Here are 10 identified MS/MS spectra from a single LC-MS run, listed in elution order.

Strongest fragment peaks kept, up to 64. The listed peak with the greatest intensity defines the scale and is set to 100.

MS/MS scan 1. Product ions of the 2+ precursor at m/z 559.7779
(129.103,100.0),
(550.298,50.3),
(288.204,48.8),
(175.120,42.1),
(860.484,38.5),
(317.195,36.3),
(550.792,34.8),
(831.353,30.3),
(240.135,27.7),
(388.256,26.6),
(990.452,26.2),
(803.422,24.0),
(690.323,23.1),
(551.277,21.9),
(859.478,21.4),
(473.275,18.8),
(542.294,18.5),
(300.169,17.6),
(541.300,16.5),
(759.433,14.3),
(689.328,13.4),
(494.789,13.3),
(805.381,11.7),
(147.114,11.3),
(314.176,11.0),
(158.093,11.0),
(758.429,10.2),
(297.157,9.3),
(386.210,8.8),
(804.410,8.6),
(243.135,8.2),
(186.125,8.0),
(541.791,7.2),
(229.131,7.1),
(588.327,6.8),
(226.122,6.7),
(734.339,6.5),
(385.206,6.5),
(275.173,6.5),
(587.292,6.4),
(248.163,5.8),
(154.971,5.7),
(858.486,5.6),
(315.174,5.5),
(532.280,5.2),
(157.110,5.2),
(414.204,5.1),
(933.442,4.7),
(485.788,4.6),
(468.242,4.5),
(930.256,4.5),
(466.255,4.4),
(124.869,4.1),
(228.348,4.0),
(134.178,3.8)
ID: KGQASDEDIR [99%]
PTMs: none
Matched intensity: 29%
Protein: Cob(I)alamin adenosyltransferase (DEACI_1896, A0A8S0WFP7)
Neutral mass: 1117.541 Da
Matched peaks: {"157.110": "y1-H2O", "158.093": "y1-NH3", "175.120": "y1", "186.125": "b2", "288.204": "y2", "297.157": "b3-NH3", "314.176": "b3", "386.210": "y3-NH3", "532.280": "y4", "551.277": "parent-NH3 2+", "587.292": "b6", "734.339": "y6", "805.381": "y7", "831.353": "b8", "933.442": "y8", "990.452": "y9"}

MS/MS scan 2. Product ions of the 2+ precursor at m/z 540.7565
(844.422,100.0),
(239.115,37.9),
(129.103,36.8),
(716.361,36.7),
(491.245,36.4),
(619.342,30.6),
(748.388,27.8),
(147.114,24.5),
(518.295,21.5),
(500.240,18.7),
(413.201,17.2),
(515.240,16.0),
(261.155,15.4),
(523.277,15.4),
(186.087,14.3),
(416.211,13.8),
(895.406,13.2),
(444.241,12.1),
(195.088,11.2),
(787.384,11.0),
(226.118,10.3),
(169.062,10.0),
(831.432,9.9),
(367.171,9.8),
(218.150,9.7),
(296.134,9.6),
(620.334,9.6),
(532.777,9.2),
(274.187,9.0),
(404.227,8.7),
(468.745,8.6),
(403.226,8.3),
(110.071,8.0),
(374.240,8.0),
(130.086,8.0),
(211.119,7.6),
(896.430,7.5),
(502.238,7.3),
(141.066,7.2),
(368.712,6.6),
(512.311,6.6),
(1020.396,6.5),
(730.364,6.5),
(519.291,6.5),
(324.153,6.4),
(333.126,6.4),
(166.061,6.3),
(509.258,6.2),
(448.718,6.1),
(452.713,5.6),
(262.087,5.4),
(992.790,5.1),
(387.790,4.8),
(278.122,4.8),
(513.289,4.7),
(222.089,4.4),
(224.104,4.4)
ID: ANM(ox)ETGSLNK [99%]
PTMs: oxidation on M3
Matched intensity: 30%
Protein: Aspartate ammonia-lyase (DEACI_0064, A0A8S0WDQ2)
Neutral mass: 1079.498 Da
Matched peaks: {"129.103": "y1-H2O", "130.086": "y1-NH3", "147.114": "y1", "169.062": "b2-NH3", "186.087": "b2", "261.155": "y2", "333.126": "b3", "374.240": "y3", "444.241": "y4-NH3", "518.295": "y5", "619.342": "y6", "730.364": "y7-H2O", "748.388": "y7", "895.406": "y8"}

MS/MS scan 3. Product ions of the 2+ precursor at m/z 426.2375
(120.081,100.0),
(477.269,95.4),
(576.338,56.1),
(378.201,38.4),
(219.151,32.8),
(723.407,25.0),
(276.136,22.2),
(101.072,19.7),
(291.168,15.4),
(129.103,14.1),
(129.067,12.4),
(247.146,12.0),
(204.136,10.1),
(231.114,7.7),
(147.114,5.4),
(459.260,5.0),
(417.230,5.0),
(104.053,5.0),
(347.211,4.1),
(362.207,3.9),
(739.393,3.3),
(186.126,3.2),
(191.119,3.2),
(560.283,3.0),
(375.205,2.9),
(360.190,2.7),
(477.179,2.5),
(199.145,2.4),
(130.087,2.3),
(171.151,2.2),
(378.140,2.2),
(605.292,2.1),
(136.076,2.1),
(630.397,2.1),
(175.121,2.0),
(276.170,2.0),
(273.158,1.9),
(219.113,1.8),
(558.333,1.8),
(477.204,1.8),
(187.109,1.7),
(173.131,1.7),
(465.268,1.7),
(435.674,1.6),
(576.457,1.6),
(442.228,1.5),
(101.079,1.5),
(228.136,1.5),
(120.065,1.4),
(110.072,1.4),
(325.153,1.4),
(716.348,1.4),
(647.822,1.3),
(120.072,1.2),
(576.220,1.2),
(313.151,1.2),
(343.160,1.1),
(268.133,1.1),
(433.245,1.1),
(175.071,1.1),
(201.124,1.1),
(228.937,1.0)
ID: GAFVVSSGK [99%]
PTMs: none
Matched intensity: 89%
Protein: Glutamate synthase large subunit domain 1 stand-alone protein (DEACI_1340, A0A8S0XVY5)
Neutral mass: 850.460 Da
Matched peaks: {"101.072": "a2", "120.081": "immonium F", "129.067": "b2", "129.103": "y1-H2O", "130.087": "y1-NH3", "147.114": "y1", "171.151": "int(VV-CO)", "175.071": "int(SS)", "186.126": "y2-H2O", "187.109": "y2-NH3", "191.119": "int(AF-CO)", "199.145": "int(VV)", "204.136": "y2", "219.113": "int(AF)", "219.151": "int(FV-CO)", "247.146": "int(FV)", "273.158": "y3-H2O", "276.136": "b3", "291.168": "y3", "347.211": "a4", "360.190": "y4-H2O", "362.207": "y7 2+", "375.205": "b4", "378.201": "y4", "417.230": "parent-H2O 2+", "433.245": "int(FVVS)", "459.260": "y5-H2O", "477.269": "y5", "558.333": "y6-H2O", "576.338": "y6", "723.407": "y7"}

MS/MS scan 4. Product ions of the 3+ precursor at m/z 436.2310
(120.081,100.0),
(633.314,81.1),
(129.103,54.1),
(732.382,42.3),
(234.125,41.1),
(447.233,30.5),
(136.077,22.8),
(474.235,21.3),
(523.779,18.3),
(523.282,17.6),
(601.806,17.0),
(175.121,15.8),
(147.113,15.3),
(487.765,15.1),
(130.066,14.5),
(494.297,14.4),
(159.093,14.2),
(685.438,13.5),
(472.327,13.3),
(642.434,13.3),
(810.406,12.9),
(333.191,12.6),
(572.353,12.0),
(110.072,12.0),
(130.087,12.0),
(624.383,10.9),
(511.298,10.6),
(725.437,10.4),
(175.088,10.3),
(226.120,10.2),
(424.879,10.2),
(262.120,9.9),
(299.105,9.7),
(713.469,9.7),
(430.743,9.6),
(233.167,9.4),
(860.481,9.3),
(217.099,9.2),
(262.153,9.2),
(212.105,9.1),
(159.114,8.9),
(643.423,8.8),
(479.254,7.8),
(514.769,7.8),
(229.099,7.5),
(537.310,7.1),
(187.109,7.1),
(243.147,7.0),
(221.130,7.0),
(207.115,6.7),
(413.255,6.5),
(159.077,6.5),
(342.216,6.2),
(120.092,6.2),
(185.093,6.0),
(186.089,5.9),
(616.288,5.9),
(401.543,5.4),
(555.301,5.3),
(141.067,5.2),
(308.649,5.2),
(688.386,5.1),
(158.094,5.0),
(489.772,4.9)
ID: NFANKVWNASR [99%]
PTMs: none
Matched intensity: 53%
Protein: Valine--tRNA ligase (valS, A0A8S0XA20)
Neutral mass: 1305.671 Da
Matched peaks: {"120.081": "immonium F", "141.067": "int(AS-H2O)", "158.094": "y1-NH3", "159.077": "int(AS)", "159.093": "immonium W", "175.121": "y1", "186.089": "int(AN)", "234.125": "a2", "243.147": "int(NK)", "262.120": "b2", "262.153": "y2", "308.649": "y5-NH3 2+", "333.191": "y3", "342.216": "int(NKV)", "413.255": "int(ANKV)", "430.743": "y7 2+", "447.233": "y4", "479.254": "y8-NH3 2+", "487.765": "y8 2+", "514.769": "y9-NH3 2+", "523.282": "y9 2+", "523.779": "y9 2+ 13C", "616.288": "y5-NH3", "633.314": "y5", "732.382": "y6", "860.481": "y7"}

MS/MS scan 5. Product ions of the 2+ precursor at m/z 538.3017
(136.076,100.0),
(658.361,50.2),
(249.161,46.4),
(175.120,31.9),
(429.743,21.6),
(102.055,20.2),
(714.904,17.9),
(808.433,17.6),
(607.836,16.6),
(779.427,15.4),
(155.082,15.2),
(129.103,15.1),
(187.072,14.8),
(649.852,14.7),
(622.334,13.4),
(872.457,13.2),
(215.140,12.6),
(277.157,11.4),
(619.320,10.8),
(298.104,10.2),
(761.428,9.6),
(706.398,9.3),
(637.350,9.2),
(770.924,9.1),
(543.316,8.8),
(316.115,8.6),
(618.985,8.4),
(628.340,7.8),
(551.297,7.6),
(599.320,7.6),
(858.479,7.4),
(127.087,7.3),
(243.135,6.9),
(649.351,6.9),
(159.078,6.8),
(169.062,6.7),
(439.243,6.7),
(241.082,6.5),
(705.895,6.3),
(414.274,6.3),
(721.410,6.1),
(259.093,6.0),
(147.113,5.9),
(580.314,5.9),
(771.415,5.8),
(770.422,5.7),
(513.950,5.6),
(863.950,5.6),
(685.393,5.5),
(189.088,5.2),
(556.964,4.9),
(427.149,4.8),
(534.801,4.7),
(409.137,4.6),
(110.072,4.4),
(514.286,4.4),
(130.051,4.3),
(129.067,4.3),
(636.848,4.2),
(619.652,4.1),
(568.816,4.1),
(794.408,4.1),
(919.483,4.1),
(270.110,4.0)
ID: GPISVAFAASR [90%]
PTMs: none
Matched intensity: 13%
Protein: G5 domain protein (DEACI_3473, A0A8S0WI00)
Neutral mass: 1074.589 Da
Matched peaks: {"127.087": "a2", "155.082": "b2", "175.120": "y1", "551.297": "y5", "622.334": "y6", "721.410": "y7", "808.433": "y8"}

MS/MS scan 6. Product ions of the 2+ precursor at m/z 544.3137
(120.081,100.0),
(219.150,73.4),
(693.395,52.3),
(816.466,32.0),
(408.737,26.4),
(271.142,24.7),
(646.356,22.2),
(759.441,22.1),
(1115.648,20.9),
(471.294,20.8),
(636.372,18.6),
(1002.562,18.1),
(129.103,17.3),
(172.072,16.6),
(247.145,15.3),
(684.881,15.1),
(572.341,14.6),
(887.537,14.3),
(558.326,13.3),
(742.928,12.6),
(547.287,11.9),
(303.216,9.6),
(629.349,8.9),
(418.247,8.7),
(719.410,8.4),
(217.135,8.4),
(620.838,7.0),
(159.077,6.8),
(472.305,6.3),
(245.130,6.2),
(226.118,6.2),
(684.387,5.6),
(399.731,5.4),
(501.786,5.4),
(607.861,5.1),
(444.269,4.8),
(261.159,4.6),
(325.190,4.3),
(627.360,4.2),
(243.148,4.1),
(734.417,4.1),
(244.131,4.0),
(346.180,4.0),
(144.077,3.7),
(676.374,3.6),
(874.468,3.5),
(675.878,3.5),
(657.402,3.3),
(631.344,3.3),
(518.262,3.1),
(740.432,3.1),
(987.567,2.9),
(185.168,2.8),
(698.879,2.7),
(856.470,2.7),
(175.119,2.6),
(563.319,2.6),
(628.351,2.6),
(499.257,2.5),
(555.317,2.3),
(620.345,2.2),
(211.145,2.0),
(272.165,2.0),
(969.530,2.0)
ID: TGIPFTPLNK [99%]
PTMs: none
Matched intensity: 34%
Protein: UPF0182 protein DEACI_2539 (DEACI_2539, A0A8S0W8K1)
Neutral mass: 1086.613 Da
Matched peaks: {"120.081": "immonium F", "129.103": "y1-H2O", "159.077": "b2", "243.148": "y2-H2O", "244.131": "y2-NH3", "261.159": "y2", "272.165": "b3", "325.190": "int(PLN)", "346.180": "int(PFT)", "399.731": "y7-H2O 2+", "408.737": "y7 2+", "471.294": "y4", "555.317": "y5-NH3", "572.341": "y5", "719.410": "y6", "816.466": "y7"}
Probably mixed in: FVNGVLDKLVEDRK/3 at m/z 544.65, with b2 247.145, y2 303.216, y4 547.287, y5 646.356, y6 759.441, y7 887.537, y8 1002.562, y9 1115.648

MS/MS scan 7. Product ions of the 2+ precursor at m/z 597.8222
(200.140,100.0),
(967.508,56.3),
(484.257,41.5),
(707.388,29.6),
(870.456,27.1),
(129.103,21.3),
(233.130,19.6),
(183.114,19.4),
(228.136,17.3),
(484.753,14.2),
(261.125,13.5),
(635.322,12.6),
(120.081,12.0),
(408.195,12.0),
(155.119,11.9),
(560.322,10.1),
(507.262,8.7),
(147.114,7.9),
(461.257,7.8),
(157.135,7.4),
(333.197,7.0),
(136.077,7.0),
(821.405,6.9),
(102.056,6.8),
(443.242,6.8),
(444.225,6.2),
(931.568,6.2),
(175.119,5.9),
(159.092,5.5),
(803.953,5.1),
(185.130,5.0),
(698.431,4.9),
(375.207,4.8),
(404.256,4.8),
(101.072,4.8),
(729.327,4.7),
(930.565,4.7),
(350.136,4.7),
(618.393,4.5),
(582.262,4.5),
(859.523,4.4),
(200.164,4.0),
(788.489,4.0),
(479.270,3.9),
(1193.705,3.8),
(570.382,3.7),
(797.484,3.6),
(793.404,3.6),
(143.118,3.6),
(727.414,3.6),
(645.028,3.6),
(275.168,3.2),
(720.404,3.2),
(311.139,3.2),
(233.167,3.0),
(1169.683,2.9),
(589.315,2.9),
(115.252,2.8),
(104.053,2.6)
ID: NLPYFVQWK [99%]
PTMs: none
Matched intensity: 72%
Protein: Conserved domain protein (DEACI_1079, A0A8S0XAX0)
Neutral mass: 1193.630 Da
Matched peaks: {"101.072": "immonium Q", "120.081": "immonium F", "129.103": "y1-H2O", "136.077": "immonium Y", "147.114": "y1", "159.092": "immonium W", "200.140": "a2", "228.136": "b2", "233.130": "int(PY-CO)", "261.125": "int(PY)", "311.139": "int(YF)", "333.197": "y2", "375.207": "int(FVQ)", "408.195": "int(PYF)", "443.242": "y3-H2O", "444.225": "y3-NH3", "461.257": "y3", "484.257": "y7 2+", "507.262": "int(PYFV)", "560.322": "y4", "589.315": "parent-NH3 2+", "635.322": "b5", "707.388": "y5", "821.405": "int(PYFVQW)", "870.456": "y6", "967.508": "y7"}

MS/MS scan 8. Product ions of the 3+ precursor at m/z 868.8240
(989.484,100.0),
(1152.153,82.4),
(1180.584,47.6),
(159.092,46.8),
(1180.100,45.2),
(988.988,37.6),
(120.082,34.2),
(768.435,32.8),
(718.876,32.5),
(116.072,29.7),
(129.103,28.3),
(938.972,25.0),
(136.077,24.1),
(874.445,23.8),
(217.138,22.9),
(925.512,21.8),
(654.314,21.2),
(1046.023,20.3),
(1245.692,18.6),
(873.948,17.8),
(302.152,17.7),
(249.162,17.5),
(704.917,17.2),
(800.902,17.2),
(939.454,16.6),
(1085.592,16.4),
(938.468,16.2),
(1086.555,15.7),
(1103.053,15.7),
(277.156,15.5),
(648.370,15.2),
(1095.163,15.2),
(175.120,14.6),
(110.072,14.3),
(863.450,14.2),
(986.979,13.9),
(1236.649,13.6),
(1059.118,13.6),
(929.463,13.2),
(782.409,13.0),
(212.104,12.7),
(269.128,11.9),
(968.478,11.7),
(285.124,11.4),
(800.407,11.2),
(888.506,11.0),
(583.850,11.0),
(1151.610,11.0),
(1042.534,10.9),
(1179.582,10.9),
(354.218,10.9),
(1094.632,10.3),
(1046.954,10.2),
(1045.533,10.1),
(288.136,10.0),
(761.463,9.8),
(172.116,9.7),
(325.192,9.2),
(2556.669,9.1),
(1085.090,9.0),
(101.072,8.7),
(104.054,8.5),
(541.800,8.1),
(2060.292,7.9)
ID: SGIIRPTAEKLEILKPQELADWP [90%]
PTMs: none
Matched intensity: 26%
Protein: RmlC-like jelly roll fold (DEACI_1333, A0A8S0XBB3)
Neutral mass: 2603.450 Da
Matched peaks: {"101.072": "immonium Q", "116.072": "y1", "159.092": "immonium W", "302.152": "y2", "354.218": "b7-H2O 2+", "583.850": "b11 2+", "648.370": "b12 2+", "654.314": "int(PQELAD)", "704.917": "b13 2+", "761.463": "b14 2+", "925.512": "b9", "1059.118": "b19 2+", "1094.632": "b20 2+", "1152.153": "b21 2+", "1179.582": "y10-NH3"}

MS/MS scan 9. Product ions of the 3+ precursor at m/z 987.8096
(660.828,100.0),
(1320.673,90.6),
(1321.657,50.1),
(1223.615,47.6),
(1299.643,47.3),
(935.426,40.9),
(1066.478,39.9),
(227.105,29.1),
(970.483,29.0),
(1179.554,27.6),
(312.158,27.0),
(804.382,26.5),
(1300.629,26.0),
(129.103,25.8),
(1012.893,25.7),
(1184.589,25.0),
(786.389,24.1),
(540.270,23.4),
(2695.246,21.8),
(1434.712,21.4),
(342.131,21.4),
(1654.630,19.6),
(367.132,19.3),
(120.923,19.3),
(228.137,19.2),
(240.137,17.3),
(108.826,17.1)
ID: VYLDHSATTPVDPEVASLMMTYYTEK [90%]
PTMs: none
Matched intensity: 41%
Protein: Cysteine desulfurase IscS (iscS, A0A8S0WNZ6)
Neutral mass: 2960.407 Da
Matched peaks: {"129.103": "y1-H2O", "312.158": "int(PVD)", "342.131": "int(DPE)", "540.270": "y4", "786.389": "b7", "804.382": "y6", "935.426": "y7", "970.483": "b9-H2O", "1066.478": "y8", "1179.554": "y9", "1184.589": "b11", "1299.643": "b12"}

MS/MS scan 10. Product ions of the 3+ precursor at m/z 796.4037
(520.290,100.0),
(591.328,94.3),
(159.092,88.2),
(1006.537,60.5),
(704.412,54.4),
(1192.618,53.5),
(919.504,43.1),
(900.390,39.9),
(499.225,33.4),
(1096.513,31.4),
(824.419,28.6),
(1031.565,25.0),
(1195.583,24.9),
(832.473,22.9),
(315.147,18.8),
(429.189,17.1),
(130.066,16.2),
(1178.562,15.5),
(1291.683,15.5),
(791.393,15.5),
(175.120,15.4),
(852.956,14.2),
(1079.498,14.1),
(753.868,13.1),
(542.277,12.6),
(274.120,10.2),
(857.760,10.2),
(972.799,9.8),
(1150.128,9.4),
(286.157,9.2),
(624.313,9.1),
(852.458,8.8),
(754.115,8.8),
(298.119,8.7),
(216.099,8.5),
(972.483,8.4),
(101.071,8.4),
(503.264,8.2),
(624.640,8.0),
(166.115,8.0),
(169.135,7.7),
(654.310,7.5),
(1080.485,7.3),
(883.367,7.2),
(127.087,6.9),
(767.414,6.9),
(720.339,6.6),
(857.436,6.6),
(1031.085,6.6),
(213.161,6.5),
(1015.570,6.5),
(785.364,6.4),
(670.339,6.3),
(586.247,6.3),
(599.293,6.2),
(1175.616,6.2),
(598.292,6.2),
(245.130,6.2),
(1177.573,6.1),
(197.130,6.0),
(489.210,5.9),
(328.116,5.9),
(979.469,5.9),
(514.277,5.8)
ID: WQNIGADDPVVWSSQIAPFTR [99%]
PTMs: none
Matched intensity: 72%
Protein: succinate dehydrogenase (DEACI_2530, A0A8S0X5Q6)
Neutral mass: 2386.189 Da
Matched peaks: {"101.071": "immonium Q", "159.092": "immonium W", "169.135": "int(PV-CO)", "175.120": "y1", "197.130": "int(PV)", "216.099": "int(SQ)", "245.130": "int(PF)", "274.120": "int(WS)", "286.157": "int(VW)", "298.119": "b2-NH3", "315.147": "b2", "328.116": "int(DDP)", "429.189": "b3", "489.210": "int(WSSQ)", "503.264": "y4-NH3", "514.277": "a4", "520.290": "y4", "542.277": "b4", "591.328": "y5", "599.293": "b5", "670.339": "b6", "704.412": "y6", "785.364": "b7", "832.473": "y7", "883.367": "b8-NH3", "900.390": "b8", "919.504": "y8", "1006.537": "y9", "1096.513": "b10", "1177.573": "b11-H2O", "1178.562": "b11-NH3", "1192.618": "y10", "1195.583": "b11", "1291.683": "y11"}

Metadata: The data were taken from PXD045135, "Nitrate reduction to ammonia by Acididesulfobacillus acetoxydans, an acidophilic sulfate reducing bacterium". The sample under study is from Acididesulfobacillus acetoxydans. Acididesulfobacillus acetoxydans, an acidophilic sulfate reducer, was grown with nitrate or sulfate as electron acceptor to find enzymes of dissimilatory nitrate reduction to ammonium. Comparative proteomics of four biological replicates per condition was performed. Sample details: strain: DSM 29876; material: cells; medium: anoxic basal medium with glycerol and yeast extract; time: mid-exponential phase; treatment: nitrate as electron acceptor (20 mM nitrate). The proteins had been digested by trypsin. Acquisition details: instrument Orbitrap Exploris 480, fragmentation HCD.